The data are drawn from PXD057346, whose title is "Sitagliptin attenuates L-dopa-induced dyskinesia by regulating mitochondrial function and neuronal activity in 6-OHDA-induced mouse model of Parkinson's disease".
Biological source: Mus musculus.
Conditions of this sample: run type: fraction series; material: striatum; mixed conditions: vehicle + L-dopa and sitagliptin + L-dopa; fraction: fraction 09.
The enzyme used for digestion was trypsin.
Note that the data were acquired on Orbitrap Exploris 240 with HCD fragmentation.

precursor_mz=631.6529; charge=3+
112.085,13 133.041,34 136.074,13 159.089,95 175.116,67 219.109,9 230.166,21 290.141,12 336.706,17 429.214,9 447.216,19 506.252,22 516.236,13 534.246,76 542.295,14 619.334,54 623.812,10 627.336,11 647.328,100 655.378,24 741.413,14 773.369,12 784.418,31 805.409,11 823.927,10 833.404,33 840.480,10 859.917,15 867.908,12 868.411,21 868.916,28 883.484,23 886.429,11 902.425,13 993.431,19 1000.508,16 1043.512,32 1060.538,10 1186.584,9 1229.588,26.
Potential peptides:
#1 (+229.16)-GC(+57.02)SIWC(+57.02)VELIRDR: 0.99
PTMs: a TMT 6/10/11-plex tag on the N-terminus, carbamidomethylation on C2 and carbamidomethylation on C6
Calculated monoisotopic mass: 1891.9600 Da
Precursor mass error: -12.2 ppm
Matched intensity: 81%
Cleavages seen: 8 of 12
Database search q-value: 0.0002
Source protein: Queuosine 5'-phosphate N-glycosylase/hydrolase (QNG1, G3X8U3)
Position in protein: 278-290
Measured neutral mass: 1891.937 Da
Explained peaks:
112.085,13[immonium R-NH3] 133.041,34[immonium C(cam)] 136.074,13[?] 159.089,95[immonium W] 175.116,67[y1] 219.109,9[?] 230.166,21[tag ion] 290.141,12[y2] 336.706,17[y5++] 429.214,9[y3-NH3] 447.216,19[b2] 506.252,22[a3] 516.236,13[b3-H2O] 534.246,76[b3] 542.295,14[y4-NH3] 619.334,54[a4] 623.812,10[y9++] 627.336,11[?] 647.328,100[b4] 655.378,24[y5-NH3] 741.413,14[?] 773.369,12[?] 784.418,31[y6-NH3] 805.409,11[a5] 823.927,10[?] 833.404,33[b5] 840.480,10[?] 859.917,15[b12++] 867.908,12[?] 868.411,21[?] 868.916,28[?] 883.484,23[y7-NH3] 886.429,11[?] 902.425,13[?] 993.431,19[b6] 1000.508,16[?] 1043.512,32[y8-NH3] 1060.538,10[y8] 1186.584,9[?] 1229.588,26[y9-NH3].